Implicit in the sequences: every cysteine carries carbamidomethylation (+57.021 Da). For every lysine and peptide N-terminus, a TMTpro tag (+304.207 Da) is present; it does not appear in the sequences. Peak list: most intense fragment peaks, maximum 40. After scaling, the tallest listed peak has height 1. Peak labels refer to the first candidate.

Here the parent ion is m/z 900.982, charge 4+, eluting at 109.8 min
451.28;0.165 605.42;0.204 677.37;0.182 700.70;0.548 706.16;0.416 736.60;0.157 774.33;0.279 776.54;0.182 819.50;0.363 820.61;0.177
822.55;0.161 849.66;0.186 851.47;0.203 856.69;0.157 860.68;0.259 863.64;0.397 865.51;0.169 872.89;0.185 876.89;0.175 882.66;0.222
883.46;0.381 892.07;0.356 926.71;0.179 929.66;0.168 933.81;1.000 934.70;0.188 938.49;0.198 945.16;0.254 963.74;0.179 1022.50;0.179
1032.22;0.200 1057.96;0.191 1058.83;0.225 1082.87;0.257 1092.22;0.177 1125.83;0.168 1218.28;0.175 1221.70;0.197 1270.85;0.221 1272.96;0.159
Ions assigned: y7+ 819.50, y15++ 863.64, y17++ 963.74, y18++ 1032.22, y19++ 1082.87, y21+++ 774.33, y24+++ 860.68, b4+ 677.37, b5+ 776.54, b7+ 1022.50, b16++ 938.49, b16-H2O++ 929.66, b21++ or y22++ 1218.28, y7+ isotope 820.61
Call: TTGIVMDSGDGVTHTVPIYEGYALPHAILRL (prob. 90%)
Modifications: only the fixed ones | Monoisotopic mass: 3599.8982 Da | Explained intensity: 32% | Bonds covered: 9 of 30 | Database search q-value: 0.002 | Precursor neutral mass: 3599.899 Da | Peptide ends: one end was not made by the enzyme | Stretches of unproven order: T1-I4, M6-D7, S8-D10, G11-V12, T15-V16, P17-L24, P25-L31

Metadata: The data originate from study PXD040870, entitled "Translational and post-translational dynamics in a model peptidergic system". The analysed material came from Rattus norvegicus. Digestion: trypsin. Fragmentation was carried out by CID, with Orbitrap Fusion Lumos as the instrument. The fragment scans are low resolution (about ±0.5 m/z).